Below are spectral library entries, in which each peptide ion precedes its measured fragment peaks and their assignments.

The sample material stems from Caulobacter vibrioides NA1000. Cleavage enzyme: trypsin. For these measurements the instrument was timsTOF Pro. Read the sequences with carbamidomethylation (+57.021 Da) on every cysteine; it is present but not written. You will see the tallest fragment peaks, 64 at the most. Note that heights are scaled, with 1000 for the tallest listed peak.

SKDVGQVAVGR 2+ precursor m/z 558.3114
- 216.133(33) [b2]
- 217.140(28)
- 254.113(34)
- 272.120(39)
- 310.172(25)
- 313.155(21) [b3-H2O]
- 314.137(24) [b3-NH3]
- 314.159(27)
- 331.161(129) [b3]
- 351.182(34)
- 356.188(39) [int GQVA]
- 356.236(21)
- 371.190(80)
- 382.169(21)
- 397.227(22)
- 402.242(220) [y4]
- 412.213(35) [b4-H2O]
- 425.088(23)
- 427.135(22)
- 430.227(146) [b4]
- 431.216(25)
- 436.236(23)
- 441.667(27)
- 452.202(22)
- 455.265(25)
- 487.255(28) [b5]
- 501.316(190) [y5]
- 505.787(33) [y10-H2O^2]
- 506.275(28) [y10-NH3^2]
- 519.224(23)
- 519.783(27)
- 520.797(58)
- 522.267(26)
- 525.227(21)
- 527.746(24)
- 529.756(37)
- 536.740(21)
- 539.256(21)
- 549.806(29)
- 570.288(31)
- 588.299(22)
- 599.287(28)
- 612.338(23) [y6-NH3]
- 615.306(47) [b6]
- 616.235(22)
- 629.369(191) [y6]
- 686.311(34)
- 686.392(497) [y7]
- 687.374(23)
- 688.366(21)
- 688.401(81)
- 696.367(25) [b7-H2O]
- 714.373(39) [b7]
- 716.375(29)
- 785.456(312) [y8]
- 793.375(38)
- 858.172(27)
- 900.486(620) [y9]
- 901.510(62)
- 1006.455(24)
- 1028.588(136) [y10]
- 1114.543(171)
- 1115.528(124)
- 1115.621(1000)
Est. probability: 0.99